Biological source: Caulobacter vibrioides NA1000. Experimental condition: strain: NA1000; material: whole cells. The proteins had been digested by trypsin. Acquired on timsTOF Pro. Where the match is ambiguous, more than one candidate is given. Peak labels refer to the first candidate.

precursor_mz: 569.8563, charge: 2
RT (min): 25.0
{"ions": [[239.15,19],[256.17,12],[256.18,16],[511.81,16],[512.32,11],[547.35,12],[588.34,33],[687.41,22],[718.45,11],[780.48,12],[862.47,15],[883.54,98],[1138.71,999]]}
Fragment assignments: 588.34 is y6, 687.41 is y7, 883.54 is y9, 256.18 is b2, 780.48 is b8, 511.81 is y10-17^2, 239.15 is b2-17, 1138.71 is p
Candidate sequences:
  VRPVVAASLAR: 90%
Mods: none
Calculated monoisotopic mass: 1137.6982 Da
Error: -0.2 ppm
Share of listed intensity explained: 95%
Bonds covered: 4 of 10
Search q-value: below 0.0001
Source protein: Methyltransferase (CCNA_01388, A0A0H3C786)
Observed mass: 1137.698 Da
Order taken from the database: V1-R2, P3-V4, A6-S8, L9-R11